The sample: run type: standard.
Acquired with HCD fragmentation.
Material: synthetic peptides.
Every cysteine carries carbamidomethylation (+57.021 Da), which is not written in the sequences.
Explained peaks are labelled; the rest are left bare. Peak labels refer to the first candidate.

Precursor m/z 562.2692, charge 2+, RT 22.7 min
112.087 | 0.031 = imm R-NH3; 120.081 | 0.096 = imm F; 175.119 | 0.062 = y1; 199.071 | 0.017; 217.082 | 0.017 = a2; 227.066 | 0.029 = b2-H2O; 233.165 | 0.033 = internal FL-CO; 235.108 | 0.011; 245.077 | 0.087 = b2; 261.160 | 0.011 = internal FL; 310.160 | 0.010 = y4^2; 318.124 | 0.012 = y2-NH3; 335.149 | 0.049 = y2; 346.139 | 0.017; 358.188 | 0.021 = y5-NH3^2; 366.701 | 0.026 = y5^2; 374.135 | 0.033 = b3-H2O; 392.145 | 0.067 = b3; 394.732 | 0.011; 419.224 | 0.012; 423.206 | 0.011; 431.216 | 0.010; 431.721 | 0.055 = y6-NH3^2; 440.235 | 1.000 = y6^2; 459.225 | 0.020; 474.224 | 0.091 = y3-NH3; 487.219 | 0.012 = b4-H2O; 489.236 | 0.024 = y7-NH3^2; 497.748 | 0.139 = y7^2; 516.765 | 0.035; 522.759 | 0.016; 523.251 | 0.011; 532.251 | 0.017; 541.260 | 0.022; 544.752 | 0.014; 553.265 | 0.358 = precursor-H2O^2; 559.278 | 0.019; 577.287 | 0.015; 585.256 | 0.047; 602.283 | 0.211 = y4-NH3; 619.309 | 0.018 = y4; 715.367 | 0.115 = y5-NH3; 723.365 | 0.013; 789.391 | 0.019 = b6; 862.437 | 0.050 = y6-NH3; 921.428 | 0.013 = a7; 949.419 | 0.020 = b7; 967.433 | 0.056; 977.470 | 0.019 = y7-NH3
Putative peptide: EDFLQRCR (very high)
Modifications: only the fixed ones
Formula: C46H74N16O15S
Calculated mass: 1122.5240 Da
Precursor mass error: -0.2 ppm
Bonds covered: 6 of 7
Order taken from the database: Q5-R6